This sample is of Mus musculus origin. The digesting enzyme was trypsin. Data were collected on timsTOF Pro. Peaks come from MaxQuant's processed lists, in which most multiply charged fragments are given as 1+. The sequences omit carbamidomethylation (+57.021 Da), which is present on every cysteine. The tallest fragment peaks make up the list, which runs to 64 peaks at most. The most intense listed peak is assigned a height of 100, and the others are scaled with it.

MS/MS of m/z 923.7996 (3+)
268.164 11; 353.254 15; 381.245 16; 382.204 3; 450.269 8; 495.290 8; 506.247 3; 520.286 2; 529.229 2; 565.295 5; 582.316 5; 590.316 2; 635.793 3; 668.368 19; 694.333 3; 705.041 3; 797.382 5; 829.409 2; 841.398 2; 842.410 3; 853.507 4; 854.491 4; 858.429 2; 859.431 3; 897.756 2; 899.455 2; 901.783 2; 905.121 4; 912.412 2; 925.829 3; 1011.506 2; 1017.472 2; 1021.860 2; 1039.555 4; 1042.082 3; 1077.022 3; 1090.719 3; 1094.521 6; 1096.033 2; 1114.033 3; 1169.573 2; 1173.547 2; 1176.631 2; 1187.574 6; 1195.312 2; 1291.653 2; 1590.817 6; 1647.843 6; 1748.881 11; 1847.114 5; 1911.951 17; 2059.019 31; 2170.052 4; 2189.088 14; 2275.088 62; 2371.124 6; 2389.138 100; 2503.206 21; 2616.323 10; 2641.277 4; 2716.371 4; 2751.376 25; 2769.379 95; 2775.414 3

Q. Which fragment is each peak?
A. y6 (668.368); y9 +WGK (1039.555); y9²⁺ (520.286); y10 +H (1176.631); y11 +D (1291.653); y13 +WL (1590.817); y14 +G (1647.843); y15 +T (1748.881); y16 +Y (1911.951); y17 +F (2059.019); y18²⁺ +E (1094.521); y19 +S (2275.088); y20 +N (2389.138); b3 +GPL (268.164); b4 +I (381.245); b5 +N (495.290); b6 +S (582.316); b8 +EF (858.429); y18-H2O (2170.052); y20-H2O (2371.124); b6-NH3 (565.295); b7-NH3 (694.333); b8-NH3 (841.398); a4 (353.254); parent (2769.379)

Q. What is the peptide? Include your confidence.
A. GPLINSEFYTGWLDHWGKPHSTVK
Match probability: 0.99

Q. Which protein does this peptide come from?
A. Beta-galactosidase (Glb1, P23780), residues 263 to 286; it is shared, with other genes numbering 2.

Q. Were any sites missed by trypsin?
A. Count: 0.

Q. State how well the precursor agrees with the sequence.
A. Calculated m/z: 923.7976; error: +2.1 ppm.

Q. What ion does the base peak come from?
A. Assignment for m/z 2389.138: y20, i.e. the last 20 residues (NSEFYTGWLDHWGKPHSTVK), charge 1+.